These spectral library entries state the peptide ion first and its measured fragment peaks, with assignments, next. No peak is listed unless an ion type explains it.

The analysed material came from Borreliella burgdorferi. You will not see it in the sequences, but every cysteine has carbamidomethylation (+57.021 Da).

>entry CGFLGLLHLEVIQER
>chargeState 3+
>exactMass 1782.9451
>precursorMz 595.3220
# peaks
886.501 : 100 (y7+); 773.416 : 80 (y6+); 1023.559 : 69 (y8+); 365.128 : 57 (b3+)
120.081 : 52 (F immonium); 218.060 : 52 (b2+); 110.071 : 44 (H immonium); 653.879 : 42 (y11++)
512.284 : 42 (y8++); 133.043 : 31 (a1+); 710.922 : 27 (y12++ 13C); 644.374 : 25 (y5+)
1136.644 : 22 (y9+); 251.150 : 20 (internal LH); 710.423 : 20 (y12++); 545.305 : 19 (y4+)
783.954 : 19 (y13++); 175.119 : 17 (y1+); 190.065 : 16 (a2+); 812.467 : 15 (y14++)
568.826 : 13 (y9++); 432.221 : 12 (y3+); 337.133 : 11 (a3+); 223.156 : 11 (internal LH-CO)
1306.748 : 11 (y11+); 318.182 : 10 (internal GFL); 421.256 : 8 (internal GLLH); 284.197 : 7 (internal LGL)
102.055 : 5 (E immonium); 630.306 : 5 (b6-H2O+); 364.235 : 5 (internal LLH); 743.392 : 5 (b7-H2O+)
560.315 : 5 (y9-NH3++); 177.102 : 5 (internal GF-CO); 143.118 : 5 (internal LG-CO); 215.139 : 4 (internal LE-CO)
755.408 : 4 (y6-H2O+); 205.097 : 4 (internal GF); 243.134 : 4 (internal LE); 171.113 : 4 (internal LG)
158.092 : 4 (y1-NH3+)
Certainty: firm